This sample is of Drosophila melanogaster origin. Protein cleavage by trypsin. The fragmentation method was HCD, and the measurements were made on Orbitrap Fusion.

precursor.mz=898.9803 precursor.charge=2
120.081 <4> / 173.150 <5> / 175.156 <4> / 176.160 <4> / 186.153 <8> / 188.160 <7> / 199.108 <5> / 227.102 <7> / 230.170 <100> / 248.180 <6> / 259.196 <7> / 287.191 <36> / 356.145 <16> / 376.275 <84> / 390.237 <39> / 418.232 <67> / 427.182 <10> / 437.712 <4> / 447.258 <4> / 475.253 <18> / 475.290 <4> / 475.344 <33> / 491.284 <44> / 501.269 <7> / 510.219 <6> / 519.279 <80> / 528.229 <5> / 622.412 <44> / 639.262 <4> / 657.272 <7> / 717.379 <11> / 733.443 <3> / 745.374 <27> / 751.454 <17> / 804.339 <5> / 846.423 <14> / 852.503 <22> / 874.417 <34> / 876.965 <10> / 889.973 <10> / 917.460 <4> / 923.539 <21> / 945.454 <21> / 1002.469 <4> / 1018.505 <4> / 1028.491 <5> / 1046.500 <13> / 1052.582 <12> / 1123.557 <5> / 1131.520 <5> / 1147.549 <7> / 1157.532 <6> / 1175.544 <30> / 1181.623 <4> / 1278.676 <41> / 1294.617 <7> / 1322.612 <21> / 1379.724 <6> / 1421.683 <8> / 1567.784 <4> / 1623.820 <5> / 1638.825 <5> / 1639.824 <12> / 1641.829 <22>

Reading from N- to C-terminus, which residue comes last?
It is lysine (K).

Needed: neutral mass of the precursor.
The calculation (m/z − 1.00728) × 2 returns 1795.946 Da.

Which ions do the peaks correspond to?
120.081  immonium F
199.108  internal-TP
227.102  internal-PE
230.170  whole tag
259.196  a1
287.191  b1
356.145  internal-PEE
376.275  y1
390.237  a2
418.232  b2
427.182  internal-PEEA
475.344  y2
491.284  a3
501.269  b3-H2O
519.279  b3
528.229  internal-PEEAT
622.412  y3
657.272  internal-PEEATE
717.379  a5
733.443  y4-H2O
745.374  b5
751.454  y4
846.423  a6
852.503  y5
874.417  b6
889.973  precursor-H2O++
917.460  a7
923.539  y6
945.454  b7
1018.505  a8
1028.491  b8-H2O
1046.500  b8
1052.582  y7
1147.549  a9
1157.532  b9-H2O
1175.544  b9
1181.623  y8
1278.676  y9
1294.617  a10
1322.612  b10
1379.724  y10
1421.683  b11

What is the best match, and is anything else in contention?
* [+229.1629]-GMTPEEATEFVK[+229.1629], probability 99%

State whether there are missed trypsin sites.
There are none.

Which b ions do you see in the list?
b1, b2, b3, b5, b6, b7, b8, b9, b10 and b11.